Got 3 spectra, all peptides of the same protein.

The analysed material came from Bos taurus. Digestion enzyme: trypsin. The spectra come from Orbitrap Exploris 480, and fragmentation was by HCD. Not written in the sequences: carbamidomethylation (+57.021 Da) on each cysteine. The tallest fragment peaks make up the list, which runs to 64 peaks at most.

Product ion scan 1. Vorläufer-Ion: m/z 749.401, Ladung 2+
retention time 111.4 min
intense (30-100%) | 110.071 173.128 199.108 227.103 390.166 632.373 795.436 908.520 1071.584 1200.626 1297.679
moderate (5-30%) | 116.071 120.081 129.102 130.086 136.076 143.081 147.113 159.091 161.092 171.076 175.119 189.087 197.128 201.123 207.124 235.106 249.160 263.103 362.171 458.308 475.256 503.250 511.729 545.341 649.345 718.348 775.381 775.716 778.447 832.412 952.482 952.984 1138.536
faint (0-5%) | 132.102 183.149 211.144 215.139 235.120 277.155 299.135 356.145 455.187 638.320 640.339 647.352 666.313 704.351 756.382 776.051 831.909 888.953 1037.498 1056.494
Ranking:
- SLPEYLYSSGLLR (99%)
Annotation: y7 at 795.436; int PE at 227.103; y9 at 1071.584; y8 at 908.520; y6 at 632.373; int PEY at 390.166; a2 at 173.128; int PE-CO at 199.108; y11 at 1297.679; y10 at 1200.626; y1 at 175.119; y11^2+ at 649.345; Imm-Y at 136.076; b2 at 201.123; int LPEY at 503.250; y5 at 545.341; int YL-CO at 249.160; y4 at 458.308; int YL at 277.155; int LP at 211.144; int LP-CO at 183.149; int PEYLY at 666.313; y11-H2O^2+ at 640.339

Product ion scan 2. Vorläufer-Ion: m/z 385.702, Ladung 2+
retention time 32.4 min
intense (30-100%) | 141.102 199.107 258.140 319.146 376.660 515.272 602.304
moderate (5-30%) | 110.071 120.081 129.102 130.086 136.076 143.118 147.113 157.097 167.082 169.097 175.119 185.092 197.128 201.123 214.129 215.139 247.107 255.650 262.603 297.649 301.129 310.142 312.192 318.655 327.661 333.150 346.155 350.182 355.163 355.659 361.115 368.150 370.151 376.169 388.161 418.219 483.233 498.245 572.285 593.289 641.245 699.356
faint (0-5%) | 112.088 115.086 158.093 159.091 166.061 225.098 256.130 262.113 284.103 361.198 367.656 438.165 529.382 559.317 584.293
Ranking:
- APSPGWR (99%)
Annotation: y4 at 515.272; y5 at 602.304; a2 at 141.102; y4^2+ at 258.140; b2 at 169.097; y1 at 175.119; y6 at 699.356; y3 at 418.219; y6^2+ at 350.182; y4-NH3 at 498.245; y5-H2O at 584.293; b3 at 256.130; Imm-W at 159.091; Imm-R-NH3 at 112.088; y1-NH3 at 158.093; y2 at 361.198

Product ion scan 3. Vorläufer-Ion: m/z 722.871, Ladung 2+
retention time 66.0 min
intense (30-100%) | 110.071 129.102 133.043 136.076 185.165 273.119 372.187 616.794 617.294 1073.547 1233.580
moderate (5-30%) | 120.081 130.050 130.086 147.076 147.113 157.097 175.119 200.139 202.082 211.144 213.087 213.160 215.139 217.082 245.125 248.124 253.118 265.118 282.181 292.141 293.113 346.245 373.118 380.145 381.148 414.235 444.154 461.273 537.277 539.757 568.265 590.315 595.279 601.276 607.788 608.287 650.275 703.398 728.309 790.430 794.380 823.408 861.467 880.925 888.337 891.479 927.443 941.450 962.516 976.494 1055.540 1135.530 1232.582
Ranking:
- VLPGHFNTFGAER (99%)
Annotation: a2 at 185.165; y11^2+ at 616.794; Imm-H at 110.071; b2 at 213.160; y8 at 941.450; y9^2+ at 539.757; y11-NH3^2+ at 608.287; y7 at 794.380; y11 at 1232.582; y1 at 175.119; Imm-F at 120.081; int PGH at 292.141; y11-H2O^2+ at 607.788; y10^2+ at 568.265; y10 at 1135.530

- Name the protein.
  Acyl-coenzyme A thioesterase MBLAC2 (MBLAC2, A5PJT0).

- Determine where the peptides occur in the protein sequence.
  SLPEYLYSSGLLR (52-64), APSPGWR (128-134), VLPGHFNTFGAER (227-239).

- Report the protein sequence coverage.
  33 of its 279 residues (12%).